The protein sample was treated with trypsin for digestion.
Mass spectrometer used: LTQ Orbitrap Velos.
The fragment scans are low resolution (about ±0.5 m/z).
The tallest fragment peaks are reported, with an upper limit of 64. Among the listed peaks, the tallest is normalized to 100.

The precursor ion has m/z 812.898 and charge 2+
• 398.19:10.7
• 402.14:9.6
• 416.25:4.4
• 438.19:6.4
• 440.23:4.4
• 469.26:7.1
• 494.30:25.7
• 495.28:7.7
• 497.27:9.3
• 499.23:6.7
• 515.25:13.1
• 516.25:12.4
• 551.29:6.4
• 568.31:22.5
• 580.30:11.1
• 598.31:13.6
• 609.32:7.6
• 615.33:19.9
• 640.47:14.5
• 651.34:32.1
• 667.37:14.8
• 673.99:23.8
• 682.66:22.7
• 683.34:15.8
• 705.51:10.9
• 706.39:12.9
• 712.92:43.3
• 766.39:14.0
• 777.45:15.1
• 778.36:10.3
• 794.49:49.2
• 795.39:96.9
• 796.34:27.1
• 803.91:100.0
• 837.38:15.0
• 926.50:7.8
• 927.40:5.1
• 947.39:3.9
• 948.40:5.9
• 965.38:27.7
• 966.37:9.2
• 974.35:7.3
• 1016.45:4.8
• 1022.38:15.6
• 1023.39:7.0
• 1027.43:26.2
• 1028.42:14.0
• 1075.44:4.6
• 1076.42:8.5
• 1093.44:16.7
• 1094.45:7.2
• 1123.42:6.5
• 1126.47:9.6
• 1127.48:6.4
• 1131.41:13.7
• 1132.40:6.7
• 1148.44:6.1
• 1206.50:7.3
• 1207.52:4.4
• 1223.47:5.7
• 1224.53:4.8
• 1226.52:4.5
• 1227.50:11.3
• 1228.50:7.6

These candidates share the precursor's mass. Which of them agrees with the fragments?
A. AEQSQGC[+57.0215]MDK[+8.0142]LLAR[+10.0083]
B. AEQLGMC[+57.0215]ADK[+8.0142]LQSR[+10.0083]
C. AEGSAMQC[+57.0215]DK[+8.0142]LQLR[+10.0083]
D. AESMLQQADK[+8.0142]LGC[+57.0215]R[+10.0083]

Answer D: AESMLQQADK[+8.0142]LGC[+57.0215]R[+10.0083].

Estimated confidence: firm
Annotation:
402.14	y3
497.27	y4-H2O
515.25	y4
651.34	y5
712.92	y12^2+
766.39	y6
777.45	y13^2+
803.91	p-H2O^2+
837.38	y7
947.39	y8-H2O
948.40	y8-NH3
965.38	y8
966.37	y8 iso1
974.35	b9
1075.44	y9-H2O
1093.44	y9 or b10-NH3
1223.47	b11
1224.53	b11 iso1